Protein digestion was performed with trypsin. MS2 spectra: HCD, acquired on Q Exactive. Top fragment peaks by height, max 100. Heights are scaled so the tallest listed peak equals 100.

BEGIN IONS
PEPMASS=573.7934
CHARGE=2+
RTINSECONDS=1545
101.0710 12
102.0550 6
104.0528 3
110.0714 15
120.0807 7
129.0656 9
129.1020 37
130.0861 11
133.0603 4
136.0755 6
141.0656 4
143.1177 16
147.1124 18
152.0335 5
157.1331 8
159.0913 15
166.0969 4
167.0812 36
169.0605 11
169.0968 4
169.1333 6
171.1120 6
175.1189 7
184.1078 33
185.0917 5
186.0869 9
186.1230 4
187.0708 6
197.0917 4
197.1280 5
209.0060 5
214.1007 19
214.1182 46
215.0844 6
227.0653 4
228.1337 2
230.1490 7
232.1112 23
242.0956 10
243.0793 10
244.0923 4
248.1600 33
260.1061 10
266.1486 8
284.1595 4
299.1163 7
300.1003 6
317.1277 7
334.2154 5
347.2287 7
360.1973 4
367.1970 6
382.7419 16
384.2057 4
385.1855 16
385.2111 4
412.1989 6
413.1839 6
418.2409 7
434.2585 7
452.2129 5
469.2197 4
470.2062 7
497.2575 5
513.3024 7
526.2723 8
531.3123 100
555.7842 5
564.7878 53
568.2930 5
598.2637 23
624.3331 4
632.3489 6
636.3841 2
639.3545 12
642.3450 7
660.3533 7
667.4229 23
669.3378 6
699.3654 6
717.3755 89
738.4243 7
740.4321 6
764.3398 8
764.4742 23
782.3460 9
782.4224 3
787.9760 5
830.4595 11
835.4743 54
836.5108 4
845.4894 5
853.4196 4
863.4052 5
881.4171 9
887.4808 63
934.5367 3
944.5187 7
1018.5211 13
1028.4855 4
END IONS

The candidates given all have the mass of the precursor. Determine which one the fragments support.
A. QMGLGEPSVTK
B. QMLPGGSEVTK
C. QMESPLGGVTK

A. How many b and y ions does each candidate match? 12 for A, 6 for B and 6 for C.

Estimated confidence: confident, 99%
Labelled peaks: y1 at 147.1124 | y2 at 248.1600 | y3 at 347.2287 | y4 at 434.2585 | y5 at 531.3123 | y6 at 660.3533 | y7 at 717.3755 | y8 at 830.4595 | y9 at 887.4808 | y10 at 1018.5211 | b2 at 260.1061 | b3 at 317.1277 | y1-H2O at 129.1020 | y1-NH3 at 130.0861 | y2-H2O at 230.1490 | y5-H2O at 513.3024 | y6-H2O at 642.3450 | y7-H2O at 699.3654 | b2-H2O at 242.0956 | b2-NH3 at 243.0793 | b3-H2O at 299.1163 | b3-NH3 at 300.1003 | b4-H2O at 412.1989 | b4-NH3 at 413.1839 | b5-H2O at 469.2197 | b5-NH3 at 470.2062 | b6-H2O at 598.2637 | b8-H2O at 782.3460 | b9-H2O at 881.4171 | a1 at 101.0710 | a2 at 232.1112 | precursor-H2O²⁺ at 564.7878 | int GL-CO at 143.1177 | int PS-H2O at 167.0812 | int GE-H2O at 169.0605 | int GL at 171.1120 | int PS at 185.0917 | int GE at 187.0708 | int GLG at 228.1337 | int PSV-H2O at 266.1486 | int PSV at 284.1595 | imm. E at 102.0550 | imm. M at 104.0528
Likely interfering peptide: VNVPVIGGHAGK/2 at m/z 574.33, with b2 at 214.1182 | y6 at 526.2723 | y7 at 639.3545 | y8 at 738.4243 | y9 at 835.4743